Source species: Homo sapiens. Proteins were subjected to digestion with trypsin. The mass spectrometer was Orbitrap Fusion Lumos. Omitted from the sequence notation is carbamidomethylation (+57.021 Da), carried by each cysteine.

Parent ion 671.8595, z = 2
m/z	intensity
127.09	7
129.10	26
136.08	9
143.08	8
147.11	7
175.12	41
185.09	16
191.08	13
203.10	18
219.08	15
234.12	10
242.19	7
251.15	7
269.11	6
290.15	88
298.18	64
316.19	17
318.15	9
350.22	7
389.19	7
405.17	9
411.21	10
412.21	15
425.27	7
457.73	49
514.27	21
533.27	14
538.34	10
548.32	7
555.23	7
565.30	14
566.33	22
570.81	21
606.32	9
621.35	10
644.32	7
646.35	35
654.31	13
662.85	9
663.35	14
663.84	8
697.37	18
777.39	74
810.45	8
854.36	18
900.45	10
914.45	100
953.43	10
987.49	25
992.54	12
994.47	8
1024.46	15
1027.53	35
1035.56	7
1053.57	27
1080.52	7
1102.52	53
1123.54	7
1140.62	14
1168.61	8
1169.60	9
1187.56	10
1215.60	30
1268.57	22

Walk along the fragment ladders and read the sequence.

Precursor m/z 671.8595 at 2+ works out to 1341.704 Da neutral mass.

The y series is read from the C-terminus and starts from water plus a proton (19.018):
y1 175.12: +156.10 = R
y2 290.15: +115.03 = D
y3 405.17: +115.02 = D
y4 533.27: +128.10 = K
y5 646.35: +113.08 = L/I
y6 777.39: +131.04 = M
y7 914.45: +137.06 = H
y8 1027.53: +113.08 = L/I
y9 1140.62: +113.09 = L/I
How far from the last y ion to MH+? 202.09 = a gap that may be A + M, or T + T (this step gives no order)

b series (read from the N-terminus; start 1.007, a proton):
b2 203.10: +202.09 = a gap that may be A + M, or T + T (this step gives no order)
b3 316.19: +113.09 = L/I
b5 566.33: +250.14 = a gap that may be H + L/I (this step gives no order)
b6 697.37: +131.04 = M
b7 810.45: +113.08 = L/I
b9 1053.57: +243.12 = a gap that may be D + K, or G + W, or R + S (this step gives no order)
b10 1168.61: +115.04 = D
The gap from the last b ion to the whole peptide (MH+, less water) is 156.09, which corresponds to R

Combined: [gap 202.09]LLHMLKDDR. These steps give only the mass of each gap. I and L are not distinguished.

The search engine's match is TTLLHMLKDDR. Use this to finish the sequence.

Gap 202.09 -> TT (202.095)
The peptide's calculated mass is 1341.707 Da.

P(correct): 99%
Identified fragments:
ion	m/z
y1	175.12
b2-H2O	185.09
b2	203.10
int(LH)	251.15
int(HM)	269.11
y2	290.15
b3-H2O	298.18
b3	316.19
y3	405.17
y7 2+	457.73
y8 2+	514.27
y4	533.27
a5	538.34
b5-H2O	548.32
b5	566.33
y9 2+	570.81
y5	646.35
prec-H2O 2+	662.85
prec-NH3 2+	663.35
b6	697.37
y6	777.39
b7	810.45
y7	914.45
y8	1027.53
b9-H2O	1035.56
b9	1053.57
y9	1140.62
b10	1168.61
Another precursor seems to contribute: KLDSGGFYITSR/2 at m/z 672.35, with b2 242.19, y8 900.45, y9 987.49, y10 1102.52, y11 1215.60